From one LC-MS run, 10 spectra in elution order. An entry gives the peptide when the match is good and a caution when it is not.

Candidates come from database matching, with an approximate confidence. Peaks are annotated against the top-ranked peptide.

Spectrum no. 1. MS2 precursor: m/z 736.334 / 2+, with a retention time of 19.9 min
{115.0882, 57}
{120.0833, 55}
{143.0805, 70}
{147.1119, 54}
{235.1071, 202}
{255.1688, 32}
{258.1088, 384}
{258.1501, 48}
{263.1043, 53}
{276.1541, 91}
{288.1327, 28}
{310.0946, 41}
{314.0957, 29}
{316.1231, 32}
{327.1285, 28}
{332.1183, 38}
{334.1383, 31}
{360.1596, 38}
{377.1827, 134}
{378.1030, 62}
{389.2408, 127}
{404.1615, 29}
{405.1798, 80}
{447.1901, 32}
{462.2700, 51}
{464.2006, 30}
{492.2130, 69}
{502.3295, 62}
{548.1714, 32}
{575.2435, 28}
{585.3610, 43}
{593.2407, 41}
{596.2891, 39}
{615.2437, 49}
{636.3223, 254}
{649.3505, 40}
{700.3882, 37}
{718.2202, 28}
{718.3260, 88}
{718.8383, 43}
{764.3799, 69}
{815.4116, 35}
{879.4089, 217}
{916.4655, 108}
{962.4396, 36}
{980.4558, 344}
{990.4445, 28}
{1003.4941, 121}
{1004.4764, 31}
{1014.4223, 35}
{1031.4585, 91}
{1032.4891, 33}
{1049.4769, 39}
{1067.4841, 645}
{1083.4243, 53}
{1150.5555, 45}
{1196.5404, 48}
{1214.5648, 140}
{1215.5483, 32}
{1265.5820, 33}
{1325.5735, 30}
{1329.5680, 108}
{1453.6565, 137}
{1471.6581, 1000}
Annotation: 147.1119 y1 +K, 276.1541 y2 +E, 389.2408 y3 +L, 502.3295 y4 +I, 649.3505 y5 +M[+15.9949], 764.3799 y6 +D, 879.4089 y7 +D, 980.4558 y8 +T, 1067.4841 y9 +S, 1214.5648 y10 +F, 1329.5680 y11 +D, 143.0805 b2 +AA, 258.1088 b3 +D, 405.1798 b4 +F, 492.2130 b5 +S, 1083.4243 b10, 1325.5735 b12 +LE, 585.3610 y5-CH4SO, 700.3882 y6-CH4SO, 815.4116 y7-CH4SO, 962.4396 y8-H2O, 1003.4941 y9-CH4SO, 1049.4769 y9-H2O, 1150.5555 y10-CH4SO, 1196.5404 y10-H2O, 1265.5820 y11-CH4SO, 575.2435 b6-H2O, 115.0882 a2, 377.1827 a4, 1471.6581 p, 235.1071 internal-FS, 334.1383 internal-ADF, 120.0833 imm(F)
Hits:
* AADFSTDDM[+15.9949]ILEK [99%]

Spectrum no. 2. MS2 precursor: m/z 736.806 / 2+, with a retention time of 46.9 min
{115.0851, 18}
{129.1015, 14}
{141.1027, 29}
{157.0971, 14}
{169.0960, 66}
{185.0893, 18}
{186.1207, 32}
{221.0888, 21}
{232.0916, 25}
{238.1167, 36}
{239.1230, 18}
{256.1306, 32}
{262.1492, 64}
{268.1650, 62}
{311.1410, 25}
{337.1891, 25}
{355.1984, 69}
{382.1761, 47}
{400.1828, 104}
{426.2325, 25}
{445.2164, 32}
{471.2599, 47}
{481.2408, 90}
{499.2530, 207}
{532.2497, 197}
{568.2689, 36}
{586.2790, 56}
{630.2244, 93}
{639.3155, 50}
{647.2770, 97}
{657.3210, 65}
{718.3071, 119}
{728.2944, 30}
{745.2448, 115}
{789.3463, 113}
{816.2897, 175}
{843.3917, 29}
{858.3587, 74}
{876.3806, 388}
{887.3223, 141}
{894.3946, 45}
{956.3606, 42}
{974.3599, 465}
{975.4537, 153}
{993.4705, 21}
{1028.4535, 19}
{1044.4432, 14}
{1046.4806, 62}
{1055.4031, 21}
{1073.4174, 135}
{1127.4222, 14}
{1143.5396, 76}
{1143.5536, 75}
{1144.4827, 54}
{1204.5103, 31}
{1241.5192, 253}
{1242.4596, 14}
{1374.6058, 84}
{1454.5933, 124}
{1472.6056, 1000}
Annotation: 262.1492 y2 +SR, 630.2244 y5 +SNS[+79.9663], 745.2448 y6 +D, 816.2897 y7 +A, 887.3223 y8 +A, 974.3599 y9 +S, 1073.4174 y10 +V, 1144.4827 y11 +A, 1241.5192 y12 +P, 232.0916 b3 +SGS, 400.1828 b5 +PA, 499.2530 b6 +V, 586.2790 b7 +S, 657.3210 b8 +A, 843.3917 b10 +AD, 1044.4432 b12 +SN, 445.2164 y4-H3PO4, 532.2497 y5-H3PO4, 647.2770 y6-H3PO4, 718.3071 y7-H3PO4, 789.3463 y8-H3PO4, 876.3806 y9-H3PO4, 956.3606 y9-H2O, 975.4537 y10-H3PO4, 1055.4031 y10-H2O, 1046.4806 y11-H3PO4, 1127.4222 y11-NH3, 1143.5396 y12-H3PO4, 311.1410 b4-H2O, 382.1761 b5-H2O, 481.2408 b6-H2O, 568.2689 b7-H2O, 639.3155 b8-H2O, 471.2599 a6, 728.2944 p-NH3++, 1472.6056 p, 141.1027 internal-PA-CO, 169.0960 internal-PA, 238.1167 internal-SPA-H2O, 256.1306 internal-SPA, 268.1650 internal-PAV, 355.1984 internal-SPAV, 426.2325 internal-PAVSA
Hits:
* SGSPAVSAADSNS[+79.9663]SR [80%]
* SGSPAVSAADSNSS[+79.9663]R [10%]
* SGSPAVSAADS[+79.9663]NSSR [5%]
The peaks do not settle the modification site.

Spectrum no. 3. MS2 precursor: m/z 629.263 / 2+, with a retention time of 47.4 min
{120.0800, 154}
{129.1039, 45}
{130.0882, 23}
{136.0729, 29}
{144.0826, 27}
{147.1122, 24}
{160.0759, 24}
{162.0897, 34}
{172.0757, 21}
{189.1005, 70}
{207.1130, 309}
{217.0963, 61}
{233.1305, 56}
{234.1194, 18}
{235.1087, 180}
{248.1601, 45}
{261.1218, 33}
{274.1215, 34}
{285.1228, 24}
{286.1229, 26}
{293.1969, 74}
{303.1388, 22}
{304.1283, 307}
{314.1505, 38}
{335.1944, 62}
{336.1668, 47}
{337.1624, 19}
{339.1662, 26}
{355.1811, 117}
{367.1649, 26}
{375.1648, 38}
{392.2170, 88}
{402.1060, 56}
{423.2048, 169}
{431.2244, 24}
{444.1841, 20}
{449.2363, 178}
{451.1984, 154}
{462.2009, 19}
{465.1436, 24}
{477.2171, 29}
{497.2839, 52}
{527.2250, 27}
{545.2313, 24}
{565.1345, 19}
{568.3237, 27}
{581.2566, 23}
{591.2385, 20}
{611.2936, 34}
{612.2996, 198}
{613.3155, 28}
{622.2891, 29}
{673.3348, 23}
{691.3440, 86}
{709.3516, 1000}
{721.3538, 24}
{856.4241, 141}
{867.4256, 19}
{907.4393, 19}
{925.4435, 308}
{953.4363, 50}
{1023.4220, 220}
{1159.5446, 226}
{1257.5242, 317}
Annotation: 147.1122 y1 +K, 248.1601 y2 +T, 335.1944 y3 +S, 392.2170 y4 +G, 449.2363 y5 +G, 612.2996 y6 +Y, 709.3516 y7 +P, 355.1811 y7++, 856.4241 y8 +F, 1023.4220 y9 +S[+79.9663], 235.1087 b2 +SF, 402.1060 b3 +S[+79.9663], 129.1039 y1-H2O, 130.0882 y1-NH3, 431.2244 y5-H2O, 691.3440 y7-H2O, 925.4435 y9-H3PO4, 217.0963 b2-H2O, 304.1283 b3-H3PO4, 451.1984 b4-H3PO4, 207.1130 a2, 1257.5242 p, 233.1305 internal-PY-CO, 261.1218 internal-PY, 375.1648 internal-PYGG, 462.2009 internal-PYGGS, 120.0800 imm(F), 136.0729 imm(Y)
Hits:
* SFS[+79.9663]FPYGGSTK [99%]

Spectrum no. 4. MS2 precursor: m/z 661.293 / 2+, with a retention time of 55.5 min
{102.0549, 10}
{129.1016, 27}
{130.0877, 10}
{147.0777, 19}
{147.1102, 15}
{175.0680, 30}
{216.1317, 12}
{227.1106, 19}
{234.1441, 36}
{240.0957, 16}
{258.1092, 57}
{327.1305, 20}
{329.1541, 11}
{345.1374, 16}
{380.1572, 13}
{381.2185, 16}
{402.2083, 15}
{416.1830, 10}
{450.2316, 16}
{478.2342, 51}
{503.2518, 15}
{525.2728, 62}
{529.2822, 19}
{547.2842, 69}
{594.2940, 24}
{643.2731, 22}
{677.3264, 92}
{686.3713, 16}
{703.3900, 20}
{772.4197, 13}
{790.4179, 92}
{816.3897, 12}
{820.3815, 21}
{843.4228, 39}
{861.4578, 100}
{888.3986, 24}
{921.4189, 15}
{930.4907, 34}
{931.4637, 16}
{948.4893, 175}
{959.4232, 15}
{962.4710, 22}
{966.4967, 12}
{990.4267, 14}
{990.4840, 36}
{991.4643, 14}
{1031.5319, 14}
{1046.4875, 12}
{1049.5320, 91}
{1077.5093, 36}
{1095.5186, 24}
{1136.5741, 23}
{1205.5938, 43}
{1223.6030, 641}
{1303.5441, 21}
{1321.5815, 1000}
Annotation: 147.1102 y1 +K, 234.1441 y2 +S, 381.2185 y3 +F, 888.3986 y7, 959.4232 y8 +A, 1046.4875 y9 +S, 175.0680 b2 +SS, 677.3264 b7, 129.1016 y1-H2O, 130.0877 y1-NH3, 216.1317 y2-H2O, 450.2316 y4-H3PO4, 547.2842 y5-H3PO4, 703.3900 y6-H3PO4, 790.4179 y7-H3PO4, 861.4578 y8-H3PO4, 948.4893 y9-H3PO4, 1049.5320 y10-H3PO4, 525.2728 y10-H3PO4++, 1136.5741 y11-H3PO4, 258.1092 b3-H2O, 345.1374 b4-H2O, 416.1830 b5-H2O, 1077.5093 b11-H3PO4, 147.0777 a2, 1321.5815 p, 402.2083 internal-SASR
Hits:
* SSTSASRPS[+79.9663]FSK [98%]

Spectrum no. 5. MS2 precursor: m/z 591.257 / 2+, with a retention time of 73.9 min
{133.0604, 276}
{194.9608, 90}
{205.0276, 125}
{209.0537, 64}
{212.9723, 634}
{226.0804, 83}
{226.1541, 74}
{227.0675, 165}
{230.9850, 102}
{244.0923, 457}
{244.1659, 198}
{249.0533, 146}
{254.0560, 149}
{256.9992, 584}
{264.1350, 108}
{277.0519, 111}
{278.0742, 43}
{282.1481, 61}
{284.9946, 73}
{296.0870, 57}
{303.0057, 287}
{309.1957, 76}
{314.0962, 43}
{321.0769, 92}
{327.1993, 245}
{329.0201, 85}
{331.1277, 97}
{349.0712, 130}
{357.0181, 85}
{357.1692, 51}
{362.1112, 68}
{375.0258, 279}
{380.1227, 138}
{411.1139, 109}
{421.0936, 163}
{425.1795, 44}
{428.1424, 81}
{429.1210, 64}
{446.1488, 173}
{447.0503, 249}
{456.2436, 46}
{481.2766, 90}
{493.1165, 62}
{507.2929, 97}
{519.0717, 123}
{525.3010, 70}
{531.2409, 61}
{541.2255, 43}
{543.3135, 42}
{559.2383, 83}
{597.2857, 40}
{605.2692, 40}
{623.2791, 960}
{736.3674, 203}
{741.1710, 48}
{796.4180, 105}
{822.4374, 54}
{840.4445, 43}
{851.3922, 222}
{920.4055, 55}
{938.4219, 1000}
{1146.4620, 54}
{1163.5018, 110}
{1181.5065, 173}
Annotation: 244.1659 y2 +PK, 425.1795 y3 +T[+79.9663], 623.2791 y5 +PT, 736.3674 y6 +I, 851.3922 y7 +D, 938.4219 y8 +S, 244.0923 b2 +DQ, 331.1277 b3 +S, 446.1488 b4 +D, 559.2383 b5 +I, 226.1541 y2-H2O, 327.1993 y3-H3PO4, 525.3010 y5-H3PO4, 605.2692 y5-H2O, 840.4445 y8-H3PO4, 920.4055 y8-H2O, 226.0804 b2-H2O, 227.0675 b2-NH3, 314.0962 b3-NH3, 428.1424 b4-H2O, 429.1210 b4-NH3, 541.2255 b5-H2O, 531.2409 a5, 1181.5065 p, 362.1112 internal-PTT[+79.9663]-H2O, 380.1227 internal-PTT[+79.9663]
Hits:
* DQSDIPTT[+79.9663]PK [99%]

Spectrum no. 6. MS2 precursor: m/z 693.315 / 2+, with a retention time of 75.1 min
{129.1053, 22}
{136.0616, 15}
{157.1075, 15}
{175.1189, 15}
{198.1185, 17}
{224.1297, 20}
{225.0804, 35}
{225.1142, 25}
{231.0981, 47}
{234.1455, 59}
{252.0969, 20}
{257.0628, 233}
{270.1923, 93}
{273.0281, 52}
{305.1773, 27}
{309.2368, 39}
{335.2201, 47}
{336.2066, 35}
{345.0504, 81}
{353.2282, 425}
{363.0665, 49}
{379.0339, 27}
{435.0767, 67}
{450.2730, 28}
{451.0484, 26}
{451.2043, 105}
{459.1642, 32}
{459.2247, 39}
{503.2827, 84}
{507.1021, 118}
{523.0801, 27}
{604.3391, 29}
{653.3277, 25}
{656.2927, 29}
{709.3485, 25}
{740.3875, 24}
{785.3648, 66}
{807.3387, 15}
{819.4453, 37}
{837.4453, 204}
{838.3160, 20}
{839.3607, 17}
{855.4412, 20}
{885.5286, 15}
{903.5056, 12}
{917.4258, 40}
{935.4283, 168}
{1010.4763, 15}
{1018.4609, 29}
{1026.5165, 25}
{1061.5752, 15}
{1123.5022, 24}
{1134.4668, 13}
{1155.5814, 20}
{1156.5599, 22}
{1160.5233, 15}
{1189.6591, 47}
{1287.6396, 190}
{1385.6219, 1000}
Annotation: 234.1455 y2 +SK, 305.1773 y3 +A, 503.2827 y5 +PT, 935.4283 y9, 270.1923 b2 +RL, 451.2043 b3 +T[+79.9663], 740.3875 y8-H3PO4, 837.4453 y9-H3PO4, 917.4258 y9-H2O, 1018.4609 y10-H3PO4, 353.2282 b3-H3PO4, 785.3648 b7-H3PO4, 1134.4668 b10-H2O, 1385.6219 p
Hits:
* RLT[+79.9663]PPAS[+79.9663]PTASK [99%]

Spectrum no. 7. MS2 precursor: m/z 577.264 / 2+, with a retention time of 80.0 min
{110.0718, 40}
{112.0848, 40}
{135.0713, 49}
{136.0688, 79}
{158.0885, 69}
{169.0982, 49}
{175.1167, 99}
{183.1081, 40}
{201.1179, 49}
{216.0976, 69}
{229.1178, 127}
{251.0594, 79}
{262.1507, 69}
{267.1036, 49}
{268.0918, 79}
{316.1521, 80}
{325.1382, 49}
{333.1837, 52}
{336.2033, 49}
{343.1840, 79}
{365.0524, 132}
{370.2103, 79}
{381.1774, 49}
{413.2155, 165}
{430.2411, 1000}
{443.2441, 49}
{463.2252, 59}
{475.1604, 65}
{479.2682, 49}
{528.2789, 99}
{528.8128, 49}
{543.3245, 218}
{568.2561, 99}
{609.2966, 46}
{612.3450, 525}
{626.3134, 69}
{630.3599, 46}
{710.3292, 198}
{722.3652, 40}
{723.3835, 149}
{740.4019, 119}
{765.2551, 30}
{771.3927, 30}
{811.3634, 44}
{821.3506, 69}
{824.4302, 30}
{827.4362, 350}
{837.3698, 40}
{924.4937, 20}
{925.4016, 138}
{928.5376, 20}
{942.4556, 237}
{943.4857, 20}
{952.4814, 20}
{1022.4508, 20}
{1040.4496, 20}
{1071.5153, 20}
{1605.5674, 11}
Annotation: 175.1167 y1 +R, 262.1507 y2 +S, 333.1837 y3 +A, 430.2411 y4 +P, 543.3245 y5 +L, 710.3292 y6 +S[+79.9663], 925.4016 y8 +SQ, 1040.4496 y9 +D, 229.1178 b2 +LD, 316.1521 b3 +S, 821.3506 b7, 413.2155 y4-NH3, 612.3450 y6-H3PO4, 740.4019 y7-H3PO4, 827.4362 y8-H3PO4, 942.4556 y9-H3PO4, 626.3134 b6-H3PO4, 528.2789 p-H3PO4++, 568.2561 p-H2O++, 169.0982 internal-PA, 216.0976 internal-SQ
Hits:
* LDSQS[+79.9663]LPASR [99%]

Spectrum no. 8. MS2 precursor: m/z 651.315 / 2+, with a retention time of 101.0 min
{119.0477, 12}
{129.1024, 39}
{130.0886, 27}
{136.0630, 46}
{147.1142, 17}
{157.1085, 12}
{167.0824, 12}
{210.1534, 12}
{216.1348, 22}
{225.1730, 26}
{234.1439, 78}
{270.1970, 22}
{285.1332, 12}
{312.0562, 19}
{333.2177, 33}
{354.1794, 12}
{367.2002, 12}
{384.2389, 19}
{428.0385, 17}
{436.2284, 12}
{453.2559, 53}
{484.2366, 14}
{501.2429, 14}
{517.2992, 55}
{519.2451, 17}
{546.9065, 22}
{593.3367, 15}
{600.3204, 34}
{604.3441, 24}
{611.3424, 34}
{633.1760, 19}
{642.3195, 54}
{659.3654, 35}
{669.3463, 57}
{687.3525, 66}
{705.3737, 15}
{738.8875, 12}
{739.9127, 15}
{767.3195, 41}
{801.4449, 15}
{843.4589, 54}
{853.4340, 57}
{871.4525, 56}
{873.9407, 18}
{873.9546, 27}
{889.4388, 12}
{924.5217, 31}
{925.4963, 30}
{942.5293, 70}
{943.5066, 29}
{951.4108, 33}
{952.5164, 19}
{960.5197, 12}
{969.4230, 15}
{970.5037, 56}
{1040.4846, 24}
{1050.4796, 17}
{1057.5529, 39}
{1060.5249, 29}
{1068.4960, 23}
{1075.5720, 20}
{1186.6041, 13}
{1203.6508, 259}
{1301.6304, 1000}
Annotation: 147.1142 y1 +K, 234.1439 y2 +S, 333.2177 y3 +V, 517.2992 y5 +PS, 604.3441 y6 +S, 270.1970 b2 +RL, 384.2389 b3 +N, 969.4230 b8, 1068.4960 b9 +V, 129.1024 y1-H2O, 130.0886 y1-NH3, 216.1348 y2-H2O, 367.2002 y7-H2O++, 453.2559 b4-H3PO4, 600.3204 b5-H3PO4, 687.3525 b6-H3PO4, 767.3195 b6-H2O, 871.4525 b8-H3PO4, 951.4108 b8-H2O, 436.2284 b8-H3PO4++, 970.5037 b9-H3PO4, 1050.4796 b9-H2O, 1057.5529 b10-H3PO4, 642.3195 p-H2O++, 1301.6304 p
Hits:
* RLNS[+79.9663]FSPSVSK [90%]
* RLNSFS[+79.9663]PSVSK [5%]
The peaks do not settle the modification site.

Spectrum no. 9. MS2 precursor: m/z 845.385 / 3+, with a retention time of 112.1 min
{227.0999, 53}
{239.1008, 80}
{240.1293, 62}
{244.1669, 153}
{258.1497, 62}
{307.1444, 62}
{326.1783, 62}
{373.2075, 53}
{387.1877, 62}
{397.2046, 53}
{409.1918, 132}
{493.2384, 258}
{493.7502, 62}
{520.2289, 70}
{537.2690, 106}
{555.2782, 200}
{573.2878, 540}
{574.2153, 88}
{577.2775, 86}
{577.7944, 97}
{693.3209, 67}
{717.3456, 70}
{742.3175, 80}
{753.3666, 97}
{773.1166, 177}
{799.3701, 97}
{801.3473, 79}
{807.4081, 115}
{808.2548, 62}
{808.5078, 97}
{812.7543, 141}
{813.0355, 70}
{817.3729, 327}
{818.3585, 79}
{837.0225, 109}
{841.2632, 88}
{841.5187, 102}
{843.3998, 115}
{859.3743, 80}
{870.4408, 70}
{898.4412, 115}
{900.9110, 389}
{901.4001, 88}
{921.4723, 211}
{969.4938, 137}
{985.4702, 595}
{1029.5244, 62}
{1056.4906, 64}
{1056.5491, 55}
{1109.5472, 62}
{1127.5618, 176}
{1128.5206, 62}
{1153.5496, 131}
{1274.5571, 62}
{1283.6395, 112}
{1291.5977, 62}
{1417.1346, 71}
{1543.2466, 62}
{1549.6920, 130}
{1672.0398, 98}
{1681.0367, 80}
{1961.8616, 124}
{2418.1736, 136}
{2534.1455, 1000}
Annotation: 244.1669 y2 +PK, 373.2075 y3 +E, 817.3729 y7, 409.1918 y7++, 985.4702 y9 +PA, 493.2384 y9++, 1056.4906 y10 +A, 1153.5496 y11 +P, 577.2775 y11++, 258.1497 b2 +KE, 387.1877 b3 +E, 573.2878 b5 +SV, 799.3701 b7 +PE, 898.4412 b8 +V, 969.4938 b9 +A, 1127.5618 b11 +SA, 1549.6920 b15, 859.3743 b17++ +PA, 1961.8616 b19 +PM[+15.9949], 921.4723 y9-CH4SO, 555.2782 b5-H2O, 1109.5472 b11-H2O, 2534.1455 p, 574.2153 internal-PM[+15.9949]AEE
Hits:
* KEESVPEVASASS[+79.9663]PAPAPM[+15.9949]AEEPK [75%]
* KEESVPEVASAS[+79.9663]SPAPAPM[+15.9949]AEEPK [20%]
The peaks do not settle the modification site.

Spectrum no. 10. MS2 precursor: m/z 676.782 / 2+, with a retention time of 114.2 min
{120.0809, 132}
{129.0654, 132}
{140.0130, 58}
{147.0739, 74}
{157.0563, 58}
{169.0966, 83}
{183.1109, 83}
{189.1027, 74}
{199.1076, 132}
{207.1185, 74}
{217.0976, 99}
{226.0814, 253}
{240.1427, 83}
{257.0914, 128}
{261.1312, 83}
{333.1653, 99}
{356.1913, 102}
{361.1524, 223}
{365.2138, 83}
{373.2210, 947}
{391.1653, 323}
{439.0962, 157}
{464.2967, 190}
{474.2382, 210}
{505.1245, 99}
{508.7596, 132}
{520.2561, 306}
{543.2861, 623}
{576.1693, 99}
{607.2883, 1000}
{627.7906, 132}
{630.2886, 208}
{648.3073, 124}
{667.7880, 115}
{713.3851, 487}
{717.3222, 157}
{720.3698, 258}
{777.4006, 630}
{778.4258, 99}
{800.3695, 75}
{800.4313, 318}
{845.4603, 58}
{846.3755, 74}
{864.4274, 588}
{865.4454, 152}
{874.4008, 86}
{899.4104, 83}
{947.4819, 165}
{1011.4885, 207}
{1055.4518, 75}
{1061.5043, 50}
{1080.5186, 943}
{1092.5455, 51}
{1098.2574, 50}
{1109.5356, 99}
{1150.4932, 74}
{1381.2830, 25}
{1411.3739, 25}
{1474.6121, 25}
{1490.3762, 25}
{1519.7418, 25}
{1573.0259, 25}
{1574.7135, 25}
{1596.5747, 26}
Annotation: 373.2210 y3 +PTR, 520.2561 y4 +M[+15.9949], 607.2883 y5 +S, 720.3698 y6 +L, 777.4006 y7 +G, 864.4274 y8 +S, 1011.4885 y9 +F, 576.1693 b5, 356.1913 y3-NH3, 543.2861 y5-CH4SO, 800.4313 y8-CH4SO, 1080.5186 y10-H3PO4, 391.1653 b4-H3PO4, 648.3073 b7-H3PO4, 147.0739 a2, 627.7906 p-H3PO4++, 667.7880 p-H2O++, 199.1076 internal-PT, 120.0809 imm(F)
Hits:
* SSS[+79.9663]FSGLSM[+15.9949]PTR [65%]
* S[+79.9663]SSFSGLSM[+15.9949]PTR [20%]
* SS[+79.9663]SFSGLSM[+15.9949]PTR [15%]
The peaks do not settle the modification site.

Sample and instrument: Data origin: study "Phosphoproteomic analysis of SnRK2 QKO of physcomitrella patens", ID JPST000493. The study looks for phosphoproteins that act downstream of SnRK2 protein kinases in abscisic acid (ABA) signalling in the moss Physcomitrella patens. Phosphoproteomes of a SnRK2 quadruple knockout mutant were measured by label-free LC-MS/MS, presumably alongside wild type. The sample: organism: Physcomitrella patens. Proteins were proteolysed with trypsin. The mass spectrometer was TripleTOF 5600.